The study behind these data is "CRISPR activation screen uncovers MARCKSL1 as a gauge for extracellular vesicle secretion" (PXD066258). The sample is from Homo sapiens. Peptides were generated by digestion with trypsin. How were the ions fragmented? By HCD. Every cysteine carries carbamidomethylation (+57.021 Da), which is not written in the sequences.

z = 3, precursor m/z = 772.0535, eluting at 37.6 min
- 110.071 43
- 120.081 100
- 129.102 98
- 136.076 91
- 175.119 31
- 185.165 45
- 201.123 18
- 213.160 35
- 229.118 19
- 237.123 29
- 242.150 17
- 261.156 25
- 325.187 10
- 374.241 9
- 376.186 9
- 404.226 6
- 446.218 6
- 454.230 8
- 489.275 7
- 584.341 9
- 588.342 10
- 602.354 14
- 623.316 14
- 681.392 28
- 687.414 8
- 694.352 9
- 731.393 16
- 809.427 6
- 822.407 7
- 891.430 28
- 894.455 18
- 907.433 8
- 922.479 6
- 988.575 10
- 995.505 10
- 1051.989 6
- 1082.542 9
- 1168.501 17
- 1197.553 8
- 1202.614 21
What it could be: {"IVVEFLQSNSDSTYEDLINK": 0.99}
Mass error: +0.5 ppm; Bond coverage: 10 of 19; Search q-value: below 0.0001; Protein match: DNA (cytosine-5)-methyltransferase 1 (DNMT1, P26358); Protein positions: 511-530
Peaks accounted for: y2 +NK 261.156 | y3 +I 374.241 | y5 +DL 602.354 | y6 +E 731.393 | y7 +Y 894.455 | y8 +T 995.505 | y9 +S 1082.542 | y10 +D 1197.553 | b2 +IV 213.160 | b5 +VEF 588.342 | y1-H2O 129.102 | y5-H2O 584.341 | a2 185.165 | int VE-CO 201.123 | int VE 229.118 | int LQ 242.150 | int VEF 376.186 | int VEFL 489.275 | immonium F 120.081 | immonium Y 136.076